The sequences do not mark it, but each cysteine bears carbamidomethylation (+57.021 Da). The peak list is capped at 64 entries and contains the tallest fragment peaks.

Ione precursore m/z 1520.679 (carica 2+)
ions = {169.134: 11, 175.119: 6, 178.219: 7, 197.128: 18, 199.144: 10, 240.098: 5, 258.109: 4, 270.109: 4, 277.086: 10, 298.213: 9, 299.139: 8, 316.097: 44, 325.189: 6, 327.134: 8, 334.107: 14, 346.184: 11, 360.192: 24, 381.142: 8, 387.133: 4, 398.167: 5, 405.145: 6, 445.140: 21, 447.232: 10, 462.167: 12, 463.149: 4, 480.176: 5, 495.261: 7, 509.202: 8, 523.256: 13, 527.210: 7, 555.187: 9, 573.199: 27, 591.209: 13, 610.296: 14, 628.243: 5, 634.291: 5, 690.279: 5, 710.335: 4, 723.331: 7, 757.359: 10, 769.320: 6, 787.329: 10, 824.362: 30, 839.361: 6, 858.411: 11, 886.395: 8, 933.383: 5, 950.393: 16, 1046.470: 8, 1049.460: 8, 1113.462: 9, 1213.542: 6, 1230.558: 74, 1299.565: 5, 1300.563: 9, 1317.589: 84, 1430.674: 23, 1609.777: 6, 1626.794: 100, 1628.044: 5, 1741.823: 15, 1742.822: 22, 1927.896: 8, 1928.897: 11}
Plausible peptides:
* EGM(+15.99)EQPVYYWDPVISPSGMTFYTGNR (prob. 0.99)
PTMs: oxidation on M3 | Formula: C137H194N32O43S2 | Theoretical neutral mass: 3039.3419 Da | Protein: Glucose sorbosone dehydrogenase (Fjoh_3307, A5FEP9) | Location: 315-340 | Precursor neutral mass: 3039.343 Da | Order not fixed by the main ion series: E1-M3, P6-V7, P12-V13, P16-S17, G18-M19, G24-N25
Peaks accounted for:
mz,ion
1626.794,y15
1317.589,y12
1230.558,y11
316.097,b3-H2O
824.362,internal PVYYWD
573.199,b5-H2O
360.192,internal PVY
1430.674,y13
1742.822,y16 isotope
445.140,b4-H2O
197.128,internal PV
950.393,b8
1741.823,y16
334.107,b3
610.296,y5
523.256,internal PVYY
591.209,b5
462.167,internal GM(+15.99)EQ
169.134,internal PV-CO
858.411,y7
1928.897,y17 isotope
346.184,y3
757.359,y6
447.232,y4
277.086,internal M(+15.99)E
787.329,b7
1113.462,b9
1300.563,y12-NH3
327.134,internal YY
299.139,internal YY-CO
1927.896,y17
1046.470,y9
886.395,b8-CH4SO
1049.460,b9-CH4SO
527.210,b5-CH4SO
723.331,b7-CH4SO
769.320,b7-H2O
175.119,y1
325.189,internal QPV
1213.542,y11-NH3
405.145,internal M(+15.99)EQ
1609.777,y15-NH3
240.098,internal EQ-H2O
628.243,internal YYWD
463.149,b4
258.109,internal EQ
270.109,b3-CH4SO
387.133,internal M(+15.99)EQ-H2O

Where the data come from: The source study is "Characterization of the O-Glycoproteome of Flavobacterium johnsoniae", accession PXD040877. Species: Flavobacterium johnsoniae UW101. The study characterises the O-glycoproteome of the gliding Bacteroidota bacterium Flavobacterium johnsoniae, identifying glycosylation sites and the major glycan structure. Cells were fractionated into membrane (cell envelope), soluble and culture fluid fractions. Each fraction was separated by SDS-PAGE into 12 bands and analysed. Experimental condition: strain: UW101; extract: SDS-PAGE gel bands, trypsin digest. Proteolysis was carried out with trypsin. Mass spectrometer: Orbitrap Fusion Lumos.